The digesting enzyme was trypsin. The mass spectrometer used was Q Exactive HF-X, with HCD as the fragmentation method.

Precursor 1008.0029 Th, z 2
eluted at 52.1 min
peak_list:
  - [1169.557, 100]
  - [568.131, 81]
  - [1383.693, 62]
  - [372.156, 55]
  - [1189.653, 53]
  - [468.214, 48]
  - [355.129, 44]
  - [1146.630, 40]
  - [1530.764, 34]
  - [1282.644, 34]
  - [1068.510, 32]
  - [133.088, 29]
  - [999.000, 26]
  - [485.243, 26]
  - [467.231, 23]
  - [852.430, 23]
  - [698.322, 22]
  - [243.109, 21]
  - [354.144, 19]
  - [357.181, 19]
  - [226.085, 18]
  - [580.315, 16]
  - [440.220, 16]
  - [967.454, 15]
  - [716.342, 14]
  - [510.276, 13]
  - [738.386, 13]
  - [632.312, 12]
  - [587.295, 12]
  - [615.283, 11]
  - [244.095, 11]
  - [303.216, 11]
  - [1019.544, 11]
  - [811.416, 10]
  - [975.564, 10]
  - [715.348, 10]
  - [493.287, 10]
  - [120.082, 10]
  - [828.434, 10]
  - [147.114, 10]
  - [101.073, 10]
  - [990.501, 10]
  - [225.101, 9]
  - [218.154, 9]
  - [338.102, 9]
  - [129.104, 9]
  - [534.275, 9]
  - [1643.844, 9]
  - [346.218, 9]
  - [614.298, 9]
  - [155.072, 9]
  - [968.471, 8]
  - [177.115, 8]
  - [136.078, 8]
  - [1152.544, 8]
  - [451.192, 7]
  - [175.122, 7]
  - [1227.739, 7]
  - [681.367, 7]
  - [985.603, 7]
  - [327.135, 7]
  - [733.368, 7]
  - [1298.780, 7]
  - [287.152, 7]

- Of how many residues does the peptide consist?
  The peptide has 18 residues.

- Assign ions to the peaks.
  147.114  y1 +K
218.154  y2 +A
493.287  y4 +FQ
580.315  y5 +S
681.367  y6 +T
738.386  y7 +G
852.430  y8 +N
967.454  y9 +D
1068.510  y10 +T
1169.557  y11 +T
1282.644  y12 +I
1383.693  y13 +T
1530.764  y14 +F
1643.844  y15 +L
243.109  b2 +QN
372.156  b3 +E
485.243  b4 +L
632.312  b5 +F
733.368  b6 +T
129.104  y1-18
225.101  b2-18
226.085  b2-17
354.144  b3-18
355.129  b3-17
467.231  b4-18
468.214  b4-17
614.298  b5-18
615.283  b5-17
715.348  b6-18
828.434  b7-18
101.073  a1
999.000  precursor-18(2+)
244.095  internal NE
357.181  internal NEL
120.082  imm. F

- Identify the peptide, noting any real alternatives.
  1. QNELFTITTDNGTSFQAK	confident